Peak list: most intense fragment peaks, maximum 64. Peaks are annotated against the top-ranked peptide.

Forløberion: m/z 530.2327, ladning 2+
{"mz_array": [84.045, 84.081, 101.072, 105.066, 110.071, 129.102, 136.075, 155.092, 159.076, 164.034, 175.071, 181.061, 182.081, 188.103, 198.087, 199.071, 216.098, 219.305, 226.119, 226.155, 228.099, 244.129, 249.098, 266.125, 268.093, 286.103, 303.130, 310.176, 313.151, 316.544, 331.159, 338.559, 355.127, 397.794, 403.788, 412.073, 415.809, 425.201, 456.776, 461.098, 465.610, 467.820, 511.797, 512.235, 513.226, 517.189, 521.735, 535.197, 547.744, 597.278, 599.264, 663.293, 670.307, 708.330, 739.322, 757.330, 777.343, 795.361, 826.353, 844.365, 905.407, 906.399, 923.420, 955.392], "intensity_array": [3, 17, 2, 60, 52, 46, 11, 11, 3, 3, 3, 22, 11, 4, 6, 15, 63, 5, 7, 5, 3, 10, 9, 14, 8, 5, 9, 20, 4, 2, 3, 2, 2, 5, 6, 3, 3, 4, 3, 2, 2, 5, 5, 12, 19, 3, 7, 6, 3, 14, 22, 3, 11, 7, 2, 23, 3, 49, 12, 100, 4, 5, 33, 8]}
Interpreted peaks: [(182.081, "y1 +Y"), (310.176, "y2 +K"), (425.201, "y3 +D"), (512.235, "y4 +S"), (599.264, "y5 +S"), (670.307, "y6 +A"), (757.330, "y7 +S"), (844.365, "y8 +S"), (216.098, "b2 +SQ"), (303.130, "b3 +S"), (739.322, "y7-H2O"), (826.353, "y8-H2O"), (955.392, "y9-NH3"), (198.087, "b2-H2O"), (199.071, "b2-NH3"), (286.103, "b3-NH3"), (188.103, "a2"), (159.076, "internal SA"), (175.071, "internal SS"), (244.129, "internal DK"), (313.151, "internal SDK-H2O"), (331.159, "internal SDK"), (84.045, "immonium Q-NH3"), (84.081, "immonium K-NH3"), (101.072, "immonium Q"), (136.075, "immonium Y")]
Candidate: SQSSASSDKY
Estimated confidence: 99%
Chemical formula: C42H66N12O20; Precursor error: -0.7 ppm; Protein match: Arf-GAP domain and FG repeat-containing protein 1 (AGFG1, P52594); Residues: 365-374; Protein's organism: Homo sapiens; Measured neutral mass: 1058.451 Da

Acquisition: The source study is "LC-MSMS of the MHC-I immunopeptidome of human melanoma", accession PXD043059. Sample: Homo sapiens. The sample: extract: MHC class I immunoprecipitated peptides. These are peptides measured without any protease digest. Instrument for these spectra: orbitrap.